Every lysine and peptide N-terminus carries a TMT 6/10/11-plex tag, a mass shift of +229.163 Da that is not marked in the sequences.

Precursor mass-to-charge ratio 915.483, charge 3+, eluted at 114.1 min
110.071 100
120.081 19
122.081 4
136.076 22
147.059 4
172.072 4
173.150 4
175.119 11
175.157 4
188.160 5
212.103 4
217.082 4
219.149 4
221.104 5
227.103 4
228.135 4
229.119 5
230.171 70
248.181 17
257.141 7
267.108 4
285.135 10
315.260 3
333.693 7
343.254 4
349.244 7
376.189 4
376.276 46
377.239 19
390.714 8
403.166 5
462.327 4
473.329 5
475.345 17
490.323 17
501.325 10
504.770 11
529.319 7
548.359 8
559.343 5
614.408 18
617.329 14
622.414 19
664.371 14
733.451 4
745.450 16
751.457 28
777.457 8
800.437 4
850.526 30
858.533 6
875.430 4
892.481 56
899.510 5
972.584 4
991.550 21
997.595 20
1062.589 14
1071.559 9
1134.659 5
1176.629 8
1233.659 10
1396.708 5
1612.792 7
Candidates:
- TGILMLNM[Oxidation]GGPETLGDVHDFLLR - 99%
Calculated monoisotopic mass: 2743.4240 Da | Backbone bonds with an ion: 12 of 22 | Protein: Ferrochelatase, mitochondrial (FECH, P22830) | Measured neutral mass: 2743.427 Da
Peaks accounted for:
| m/z | ion |
|---|---|
| 110.07 | imm. H |
| 120.08 | imm. F |
| 175.12 | y1 |
| 212.10 | internal GGP |
| 230.17 | intact tag |
| 376.19 | internal DFL |
| 473.33 | a3 |
| 501.33 | b3 |
| 548.36 | y4 |
| 614.41 | b4 |
| 745.45 | b5 |
| 800.44 | y6 |
| 858.53 | b6 |
| 899.51 | y7 |
| 972.58 | b7 |
| 1071.56 | y9 |
| 1176.63 | b9 |
| 1233.66 | b10 |

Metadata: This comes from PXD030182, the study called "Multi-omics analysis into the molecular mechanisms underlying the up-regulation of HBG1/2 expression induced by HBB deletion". The sample was prepared from Homo sapiens. Recorded for this sample: strain: HUDEP2; material: cells; mixed conditions: wild type and HBB knockout. Digest: trypsin. Mass spectrometer LTQ Orbitrap, fragmentation HCD.